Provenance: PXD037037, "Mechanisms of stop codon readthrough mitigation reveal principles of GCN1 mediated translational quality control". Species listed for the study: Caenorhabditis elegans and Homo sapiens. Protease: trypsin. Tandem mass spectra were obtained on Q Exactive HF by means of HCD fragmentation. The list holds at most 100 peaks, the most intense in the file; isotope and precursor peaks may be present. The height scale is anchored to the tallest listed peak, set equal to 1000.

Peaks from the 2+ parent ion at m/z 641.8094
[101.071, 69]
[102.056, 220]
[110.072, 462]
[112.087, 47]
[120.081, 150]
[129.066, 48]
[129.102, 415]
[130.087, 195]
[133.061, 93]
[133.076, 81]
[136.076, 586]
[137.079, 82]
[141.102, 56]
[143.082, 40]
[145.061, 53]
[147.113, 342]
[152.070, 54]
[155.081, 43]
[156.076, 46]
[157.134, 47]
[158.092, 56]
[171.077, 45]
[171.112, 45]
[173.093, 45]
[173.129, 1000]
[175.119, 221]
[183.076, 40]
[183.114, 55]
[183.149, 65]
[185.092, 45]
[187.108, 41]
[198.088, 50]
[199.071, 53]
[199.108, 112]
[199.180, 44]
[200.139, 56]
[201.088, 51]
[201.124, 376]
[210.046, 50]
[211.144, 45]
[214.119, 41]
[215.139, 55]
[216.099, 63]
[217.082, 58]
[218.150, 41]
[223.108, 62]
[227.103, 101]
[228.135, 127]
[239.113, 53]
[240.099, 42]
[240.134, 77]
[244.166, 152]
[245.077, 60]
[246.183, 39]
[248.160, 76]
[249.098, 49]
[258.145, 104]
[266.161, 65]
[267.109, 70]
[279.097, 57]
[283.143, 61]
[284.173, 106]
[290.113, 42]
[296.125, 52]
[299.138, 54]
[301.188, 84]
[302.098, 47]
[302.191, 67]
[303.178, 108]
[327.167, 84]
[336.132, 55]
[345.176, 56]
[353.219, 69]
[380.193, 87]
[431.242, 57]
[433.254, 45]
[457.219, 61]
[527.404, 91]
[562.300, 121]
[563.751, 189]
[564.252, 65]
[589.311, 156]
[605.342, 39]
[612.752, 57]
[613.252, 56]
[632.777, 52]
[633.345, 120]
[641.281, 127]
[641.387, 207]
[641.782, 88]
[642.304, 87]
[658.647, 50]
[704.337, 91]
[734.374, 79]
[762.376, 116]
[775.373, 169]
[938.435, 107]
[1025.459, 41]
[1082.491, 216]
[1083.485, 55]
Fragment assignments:
a2	173.129
Y immonium	136.076
H immonium	110.072
y1-H2O	129.102
b2	201.124
y1	147.113
y10	1082.491
y1-NH3	130.087
y7	775.373
y5	589.311
F immonium	120.081
y8	938.435
y2	284.173
b3	258.145
y6	704.337
b4-H2O	327.167
Y immonium iso1	137.079
b3-H2O	240.134
y2-H2O	266.161
y3	431.242
b4	345.176
y10 iso1	1083.485
b2-H2O	183.114
int GS	145.061
int LG	171.112
y9	1025.459
Matches:
- SLGSYADGTFHK	99%
Monoisotopic mass: 1281.5990 Da; Mass error: +4.1 ppm; Intensity explained: 49%; Bonds covered: 9 of 11; Organism: Caenorhabditis elegans; Stretches of unproven order: S1-L2, G8-T9